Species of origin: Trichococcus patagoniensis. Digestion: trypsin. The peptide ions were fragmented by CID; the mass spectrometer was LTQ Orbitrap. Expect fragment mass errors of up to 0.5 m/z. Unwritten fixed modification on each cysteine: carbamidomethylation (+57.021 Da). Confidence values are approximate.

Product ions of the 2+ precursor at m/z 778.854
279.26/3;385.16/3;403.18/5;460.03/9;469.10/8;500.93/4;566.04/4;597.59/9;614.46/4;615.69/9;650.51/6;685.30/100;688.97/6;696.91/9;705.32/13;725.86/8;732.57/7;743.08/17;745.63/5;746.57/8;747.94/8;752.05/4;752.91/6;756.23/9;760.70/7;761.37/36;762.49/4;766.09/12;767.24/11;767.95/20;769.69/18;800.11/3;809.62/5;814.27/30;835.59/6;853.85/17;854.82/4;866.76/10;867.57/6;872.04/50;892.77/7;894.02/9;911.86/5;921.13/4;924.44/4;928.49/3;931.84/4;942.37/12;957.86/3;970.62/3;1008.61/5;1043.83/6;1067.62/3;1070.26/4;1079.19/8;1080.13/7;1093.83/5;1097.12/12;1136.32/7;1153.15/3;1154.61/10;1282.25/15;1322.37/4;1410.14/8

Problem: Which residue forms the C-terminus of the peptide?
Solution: Lysine [K].

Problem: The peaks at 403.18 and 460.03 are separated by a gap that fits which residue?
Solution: The interval measures 56.85 and matches glycine (G), residue mass 57.02.

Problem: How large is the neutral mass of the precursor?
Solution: 1555.693 Da = 2 × (m/z − 1.00728).

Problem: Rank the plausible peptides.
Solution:
1) [Acetyl]-SQNDQQEPQGQQK | near certain

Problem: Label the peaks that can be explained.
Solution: 385.16 y_3-H2O | 403.18 y_3 | 460.03 y_4 | 469.10 b_4-H2O | 685.30 y_6 | 705.32 y_12-H2O++ | 743.08 b_6 | 769.69 p-H2O++ | 814.27 y_7 | 872.04 b_7 | 942.37 y_8 | 1070.26 y_9 | 1079.19 b_9-H2O | 1097.12 b_9 | 1136.32 b_10-H2O | 1282.25 b_11 | 1410.14 b_12